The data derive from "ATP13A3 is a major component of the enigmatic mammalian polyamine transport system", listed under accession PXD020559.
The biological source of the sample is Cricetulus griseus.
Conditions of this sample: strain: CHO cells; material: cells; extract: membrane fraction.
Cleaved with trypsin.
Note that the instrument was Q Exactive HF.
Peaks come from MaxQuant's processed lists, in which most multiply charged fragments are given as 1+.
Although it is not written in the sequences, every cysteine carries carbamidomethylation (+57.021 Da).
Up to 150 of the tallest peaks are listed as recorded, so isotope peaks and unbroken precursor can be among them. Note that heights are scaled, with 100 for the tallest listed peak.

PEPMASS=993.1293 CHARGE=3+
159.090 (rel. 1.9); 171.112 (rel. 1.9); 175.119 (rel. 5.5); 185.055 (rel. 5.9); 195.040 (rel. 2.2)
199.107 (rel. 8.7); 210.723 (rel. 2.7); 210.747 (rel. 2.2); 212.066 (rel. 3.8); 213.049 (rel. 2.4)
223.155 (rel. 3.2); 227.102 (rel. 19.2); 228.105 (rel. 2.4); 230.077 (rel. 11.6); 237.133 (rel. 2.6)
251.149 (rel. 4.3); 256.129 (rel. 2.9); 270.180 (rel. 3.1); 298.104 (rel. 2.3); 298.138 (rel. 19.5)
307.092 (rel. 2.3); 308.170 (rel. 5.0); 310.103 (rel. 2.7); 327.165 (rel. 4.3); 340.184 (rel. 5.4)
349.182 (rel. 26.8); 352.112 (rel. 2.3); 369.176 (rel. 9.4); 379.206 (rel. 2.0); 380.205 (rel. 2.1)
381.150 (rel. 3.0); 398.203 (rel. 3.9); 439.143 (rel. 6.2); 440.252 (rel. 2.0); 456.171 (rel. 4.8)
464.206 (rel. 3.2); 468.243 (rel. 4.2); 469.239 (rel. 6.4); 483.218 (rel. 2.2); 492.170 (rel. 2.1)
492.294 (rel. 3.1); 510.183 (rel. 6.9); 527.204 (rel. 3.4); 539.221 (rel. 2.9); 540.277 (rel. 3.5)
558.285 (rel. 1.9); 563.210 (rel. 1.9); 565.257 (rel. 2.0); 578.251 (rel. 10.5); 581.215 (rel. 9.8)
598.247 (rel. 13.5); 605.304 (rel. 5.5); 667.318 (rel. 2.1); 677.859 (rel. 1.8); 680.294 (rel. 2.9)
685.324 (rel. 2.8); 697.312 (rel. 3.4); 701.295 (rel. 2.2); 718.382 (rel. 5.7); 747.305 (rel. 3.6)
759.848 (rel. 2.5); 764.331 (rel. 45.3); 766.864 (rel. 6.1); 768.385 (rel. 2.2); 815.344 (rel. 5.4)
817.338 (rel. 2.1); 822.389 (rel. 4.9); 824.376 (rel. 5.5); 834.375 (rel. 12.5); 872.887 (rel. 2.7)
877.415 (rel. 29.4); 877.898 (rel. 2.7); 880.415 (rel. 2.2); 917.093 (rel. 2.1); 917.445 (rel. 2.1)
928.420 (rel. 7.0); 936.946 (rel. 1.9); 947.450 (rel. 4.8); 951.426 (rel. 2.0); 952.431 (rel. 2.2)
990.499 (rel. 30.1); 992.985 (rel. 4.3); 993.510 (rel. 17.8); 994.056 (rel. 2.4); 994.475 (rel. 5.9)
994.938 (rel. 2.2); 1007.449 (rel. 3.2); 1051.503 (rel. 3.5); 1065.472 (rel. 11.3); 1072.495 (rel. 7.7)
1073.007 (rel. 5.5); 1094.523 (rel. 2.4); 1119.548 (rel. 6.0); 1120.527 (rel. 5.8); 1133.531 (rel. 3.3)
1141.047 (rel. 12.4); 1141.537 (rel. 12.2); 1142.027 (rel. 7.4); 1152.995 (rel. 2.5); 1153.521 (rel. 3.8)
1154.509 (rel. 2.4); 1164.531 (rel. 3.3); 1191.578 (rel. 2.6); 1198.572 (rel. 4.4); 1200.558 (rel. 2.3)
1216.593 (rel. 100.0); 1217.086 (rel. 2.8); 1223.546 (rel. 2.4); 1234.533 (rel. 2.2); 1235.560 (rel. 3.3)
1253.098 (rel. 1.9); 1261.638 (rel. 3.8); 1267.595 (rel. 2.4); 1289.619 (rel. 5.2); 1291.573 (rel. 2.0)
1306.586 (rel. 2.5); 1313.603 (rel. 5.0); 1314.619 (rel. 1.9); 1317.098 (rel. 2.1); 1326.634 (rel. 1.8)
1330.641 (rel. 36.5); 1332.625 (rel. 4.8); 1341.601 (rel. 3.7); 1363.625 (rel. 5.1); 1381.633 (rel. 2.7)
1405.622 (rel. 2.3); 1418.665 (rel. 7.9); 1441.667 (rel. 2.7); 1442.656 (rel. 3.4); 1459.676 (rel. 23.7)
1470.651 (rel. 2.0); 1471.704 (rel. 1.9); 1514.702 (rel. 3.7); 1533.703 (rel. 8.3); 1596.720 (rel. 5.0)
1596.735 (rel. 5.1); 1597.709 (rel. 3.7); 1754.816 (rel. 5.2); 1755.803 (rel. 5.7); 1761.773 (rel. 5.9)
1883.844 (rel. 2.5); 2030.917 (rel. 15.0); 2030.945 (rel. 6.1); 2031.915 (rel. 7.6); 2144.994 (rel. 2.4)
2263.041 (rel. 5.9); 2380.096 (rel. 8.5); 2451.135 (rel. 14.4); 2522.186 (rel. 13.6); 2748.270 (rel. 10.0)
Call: DNPEAAVHIFEGTHENPELIWNDSSR
Match confidence: 99%
Other possibilities: nothing close
Modifications: none
Formula: C129H189N37O45
Theoretical neutral mass: 2976.3638 Da
Share of listed intensity explained: 70%
Backbone bonds with an ion: 21 of 25
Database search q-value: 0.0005
Stretches of unproven order: D1-N2, P3-E4, G12-T13
Fragment annotation: 175.119 y1; 349.182 y3; 464.206 y4; 578.251 y5; 764.331 y6; 877.415 y7; 990.499 y8; 1119.548 y9; 1216.593 y10; 1330.641 y11; 1459.676 y12; 1596.735 y13; 1754.816 y15; 877.898 y15^2; 1883.844 y16; 2030.917 y17; 1072.495 y18^2; 1141.047 y19^2; 2380.096 y20; 2451.135 y21; 2522.186 y22; 2748.270 y24; 230.077 b2; 456.171 b4; 527.204 b5; 598.247 b6; 697.312 b7; 834.375 b8; 947.450 b9; 1094.523 b10; 1223.546 b11; 1381.633 b13; 759.848 b14^2; 824.376 b15^2; 1761.773 b16; 1200.558 b21^2; 747.305 y6-NH3; 1198.572 y10-H2O; 1313.603 y11-NH3; 1441.667 y12-H2O; 1442.656 y12-NH3; 1007.449 y17-NH3^2; 2263.041 y19-H2O; 1253.098 y22-NH3^2; 1317.098 y23-H2O^2; 212.066 b2-H2O; 213.049 b2-NH3; 310.103 b3-NH3; 439.143 b4-NH3; 510.183 b5-NH3; 581.215 b6-NH3; 680.294 b7-NH3; 817.338 b8-NH3; 1363.625 b13-H2O; 872.887 b16-NH3^2; 1191.578 b21-H2O^2; 1306.586 b23-NH3^2; 171.112 int(AV); 199.107 int(PE-CO); 223.155 int(HI-CO); 227.102 int(PE); 237.133 int(VH); 251.149 int(HI); 298.138 int(PEA); 308.170 int(AVH); 340.184 int(PEL); 369.176 int(PEAA); 379.206 int(AAVH); 381.150 int(HEN); 468.243 int(PEAAV); 605.304 int(PEAAVH); 159.090 immonium W; 228.105 int(PE) 13C; 2031.915 y17 13C